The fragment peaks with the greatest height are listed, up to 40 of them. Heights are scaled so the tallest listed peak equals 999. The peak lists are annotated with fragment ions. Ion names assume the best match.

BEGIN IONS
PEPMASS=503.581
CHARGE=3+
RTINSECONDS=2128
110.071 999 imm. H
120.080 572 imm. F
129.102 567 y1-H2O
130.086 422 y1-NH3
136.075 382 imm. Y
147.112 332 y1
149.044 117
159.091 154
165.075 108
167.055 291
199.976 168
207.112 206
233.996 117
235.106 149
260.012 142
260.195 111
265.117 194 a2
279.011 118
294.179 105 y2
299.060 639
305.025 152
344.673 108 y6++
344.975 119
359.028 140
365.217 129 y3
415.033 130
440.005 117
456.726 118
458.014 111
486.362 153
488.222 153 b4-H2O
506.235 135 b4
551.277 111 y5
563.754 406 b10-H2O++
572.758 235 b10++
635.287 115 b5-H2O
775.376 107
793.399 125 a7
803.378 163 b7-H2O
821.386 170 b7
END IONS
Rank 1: EYGRFPAHADAFK (confidence 99%)
Modified residues: none
Formula: C70H97N19O19
Calculated mass: 1507.7208 Da
Share of listed intensity explained: 61%
Protein: Uncharacterized protein (NITMOv2_0519, A0A0K2G7Q4)
Neutral mass: 1507.721 Da
Order taken from the database: E1-R4, F5-A7, A9-D10

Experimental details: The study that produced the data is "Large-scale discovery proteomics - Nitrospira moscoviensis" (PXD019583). Sample species: Nitrospira moscoviensis. The sample: run type: fraction series; strain: M-1; genome: NZ_CP011801.1; material: cells; medium: NOB mineral salts medium with nitrite; setting: membrane bioreactor, steady state; extract: soluble protein fraction, high pH reversed-phase fractionated; fraction: high pH fraction 8. Proteolysis was carried out with trypsin. Mass spectrometer: Q Exactive.